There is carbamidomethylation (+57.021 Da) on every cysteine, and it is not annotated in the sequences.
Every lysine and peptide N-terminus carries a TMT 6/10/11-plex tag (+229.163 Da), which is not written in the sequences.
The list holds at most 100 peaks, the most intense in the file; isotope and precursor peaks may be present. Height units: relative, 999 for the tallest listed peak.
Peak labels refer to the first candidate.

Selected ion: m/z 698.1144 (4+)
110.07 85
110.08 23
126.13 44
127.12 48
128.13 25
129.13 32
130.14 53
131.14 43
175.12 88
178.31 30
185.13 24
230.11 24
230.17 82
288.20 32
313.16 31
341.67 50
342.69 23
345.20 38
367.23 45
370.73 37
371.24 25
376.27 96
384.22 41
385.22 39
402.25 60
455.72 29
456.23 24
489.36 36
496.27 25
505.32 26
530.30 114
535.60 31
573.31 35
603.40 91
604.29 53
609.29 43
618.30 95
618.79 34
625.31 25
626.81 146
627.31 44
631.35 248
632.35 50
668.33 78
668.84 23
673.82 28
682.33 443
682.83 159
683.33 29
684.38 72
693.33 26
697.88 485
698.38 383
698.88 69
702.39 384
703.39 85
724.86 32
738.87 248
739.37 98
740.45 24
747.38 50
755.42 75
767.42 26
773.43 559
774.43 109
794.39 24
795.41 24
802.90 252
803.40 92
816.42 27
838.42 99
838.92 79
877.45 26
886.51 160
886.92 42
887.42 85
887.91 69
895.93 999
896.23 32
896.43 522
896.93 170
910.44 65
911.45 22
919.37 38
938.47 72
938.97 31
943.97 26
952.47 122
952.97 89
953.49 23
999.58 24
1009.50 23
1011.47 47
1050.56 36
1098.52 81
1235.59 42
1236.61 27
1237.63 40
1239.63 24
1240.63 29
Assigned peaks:
imm H	110.07
reporter	126.13
reporter	127.12
reporter	128.13
reporter	129.13
reporter	130.14
reporter	131.14
y1	175.12
int(LA)	185.13
int(TQ)	230.11
whole tag	230.17
y2	288.20
b3^2+	313.16
b4^2+	341.67
y6-18^2+	342.69
b1	367.23
y3	402.25
b6^2+	455.72
b2	496.27
y4	530.30
b12^3+	535.60
b9-18^2+	609.29
b9^2+	618.30
b3	625.31
y5	631.35
y5 isotope	632.35
y6-18	684.38
y6	702.39
y6 isotope	703.39
b11^2+	738.87
b11^2+ isotope	739.37
y7-18	755.42
a5	767.42
y7	773.43
y7 isotope	774.43
b12-17^2+	794.39
b5	795.41
b12^2+	802.90
b12^2+ isotope	803.40
b13^2+	838.42
b13^2+ isotope	838.92
y8	886.51
b14-18^2+	886.92
b14-17^2+	887.42
b14^2+	895.93
b14^2+ isotope	896.43
b14^2+ 2nd isotope	896.93
b6	910.44
b6 isotope	911.45
b15^2+	952.47
b15^2+ isotope	952.97
b8	1098.52
b9	1235.59
Proposed sequence: HEEGLDTSHQLQADILAATQNLR
Certainty: firm
Theoretical neutral mass: 2788.4307 Da
Matched intensity: 65%
Cleavages seen: 20 of 22
Source protein: Transmembrane protein 119 (Tmem119, Q8R138)
Residues: 157-179
Protein's organism: Mus musculus
Residues whose order the peaks leave open: T7-S8, Q10-L11

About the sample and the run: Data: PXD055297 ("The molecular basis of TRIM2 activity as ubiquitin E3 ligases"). The study's record names Homo sapiens and Mus musculus. Conditions of this sample: method: TMT isobaric labelling, high pH reversed-phase fractionation, nanoLC-MS/MS DDA; fraction: fraction 10. The enzyme used for digestion was trypsin. The fragmentation method was HCD.